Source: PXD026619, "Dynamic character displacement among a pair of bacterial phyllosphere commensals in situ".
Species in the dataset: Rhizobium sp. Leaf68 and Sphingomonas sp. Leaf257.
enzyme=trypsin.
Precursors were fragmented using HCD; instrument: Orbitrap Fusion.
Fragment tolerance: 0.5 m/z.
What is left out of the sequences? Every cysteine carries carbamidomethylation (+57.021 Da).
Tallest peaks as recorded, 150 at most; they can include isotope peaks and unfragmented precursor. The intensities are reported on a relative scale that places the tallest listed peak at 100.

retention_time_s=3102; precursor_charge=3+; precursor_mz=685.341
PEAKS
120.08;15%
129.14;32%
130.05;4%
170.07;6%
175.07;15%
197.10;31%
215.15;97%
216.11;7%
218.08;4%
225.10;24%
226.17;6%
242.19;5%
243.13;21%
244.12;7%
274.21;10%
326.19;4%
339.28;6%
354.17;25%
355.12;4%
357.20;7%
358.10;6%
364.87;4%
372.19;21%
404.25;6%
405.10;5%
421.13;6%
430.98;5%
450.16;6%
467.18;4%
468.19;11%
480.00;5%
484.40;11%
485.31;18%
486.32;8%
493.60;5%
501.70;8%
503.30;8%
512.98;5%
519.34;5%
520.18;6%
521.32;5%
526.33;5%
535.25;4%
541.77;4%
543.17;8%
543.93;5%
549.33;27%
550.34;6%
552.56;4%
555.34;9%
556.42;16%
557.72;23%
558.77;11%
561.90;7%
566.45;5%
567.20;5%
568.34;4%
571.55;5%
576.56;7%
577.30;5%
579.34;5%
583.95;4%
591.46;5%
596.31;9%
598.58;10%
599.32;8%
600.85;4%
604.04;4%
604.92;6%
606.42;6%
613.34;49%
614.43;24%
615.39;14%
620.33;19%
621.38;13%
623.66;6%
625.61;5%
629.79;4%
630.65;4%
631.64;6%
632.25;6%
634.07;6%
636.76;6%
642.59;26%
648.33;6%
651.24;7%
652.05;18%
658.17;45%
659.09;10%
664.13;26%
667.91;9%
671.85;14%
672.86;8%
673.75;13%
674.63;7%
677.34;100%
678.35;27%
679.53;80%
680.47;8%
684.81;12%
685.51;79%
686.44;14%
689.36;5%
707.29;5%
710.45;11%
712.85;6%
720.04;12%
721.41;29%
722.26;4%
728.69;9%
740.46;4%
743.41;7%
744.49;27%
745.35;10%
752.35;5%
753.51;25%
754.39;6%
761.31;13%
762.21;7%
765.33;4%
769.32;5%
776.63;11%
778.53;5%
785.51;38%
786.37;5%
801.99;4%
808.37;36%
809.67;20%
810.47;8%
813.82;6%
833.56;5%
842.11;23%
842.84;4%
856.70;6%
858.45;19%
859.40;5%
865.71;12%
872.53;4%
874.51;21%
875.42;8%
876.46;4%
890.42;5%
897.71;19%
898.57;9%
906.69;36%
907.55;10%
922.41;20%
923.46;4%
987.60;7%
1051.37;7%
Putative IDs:
* EIELKDKFENMGAQM(ox)VR, probability 99%
Modified residues: oxidation on M15; Monoisotopic mass: 2052.9972 Da; Share of listed intensity explained: 45%; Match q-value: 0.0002; Order not fixed by the main ion series: E1-I2, K7-F8
Peak annotations: [(677.34, "y6"), (215.15, "a2"), (679.53, "precursor-H2O(3+)"), (613.34, "b5"), (785.51, "y13(2+)"), (906.69, "y15(2+)"), (808.37, "y7"), (721.41, "y12(2+)"), (549.33, "y4"), (678.35, "y6 13C"), (744.49, "b13-H2O(2+)"), (664.13, "y11(2+)"), (354.17, "b3-H2O"), (753.51, "b13(2+)"), (614.43, "b5 13C"), (225.10, "b2-H2O"), (842.11, "y14(2+)"), (243.13, "b2"), (372.19, "b3"), (922.41, "y8"), (620.33, "y5"), (485.31, "b4"), (120.08, "F immonium"), (175.07, "y1"), (274.21, "y2"), (596.31, "b5-NH3"), (486.32, "b4 13C"), (1051.37, "y9"), (421.13, "y3"), (550.34, "y4 13C"), (355.12, "b3-H2O 13C"), (923.46, "y8 13C")]